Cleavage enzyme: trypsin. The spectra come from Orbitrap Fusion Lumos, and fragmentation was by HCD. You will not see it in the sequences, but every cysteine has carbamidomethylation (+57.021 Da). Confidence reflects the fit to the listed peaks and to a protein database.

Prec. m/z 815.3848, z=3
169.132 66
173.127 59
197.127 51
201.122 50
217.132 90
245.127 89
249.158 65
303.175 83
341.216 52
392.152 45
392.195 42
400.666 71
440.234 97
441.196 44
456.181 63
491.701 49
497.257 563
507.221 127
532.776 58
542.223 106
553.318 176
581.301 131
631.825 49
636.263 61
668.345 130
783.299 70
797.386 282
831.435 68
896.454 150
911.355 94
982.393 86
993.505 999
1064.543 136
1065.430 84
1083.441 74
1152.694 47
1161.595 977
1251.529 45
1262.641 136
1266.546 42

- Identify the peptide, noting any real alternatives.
  LSPFFDEM(+15.99)QATPAPVEDIHGAR
Confidence in the match: 99%
Also possible: none found

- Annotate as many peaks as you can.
  internal PV-CO 169.132
a2 173.127
internal PV 197.127
b2 201.122
internal PF-CO 217.132
internal PF 245.127
y3 303.175
internal PFF 392.195
y4 440.234
internal PVED 441.196
y9++ 497.257
internal PFFD 507.221
y10++ 532.776
y5 553.318
y11++ 581.301
y12++ 631.825
internal PFFDE 636.263
y6 668.345
internal PFFDEM(+15.99) 783.299
y7 797.386
y8 896.454
y9 993.505
y10 1064.543
y11 1161.595
y12 1262.641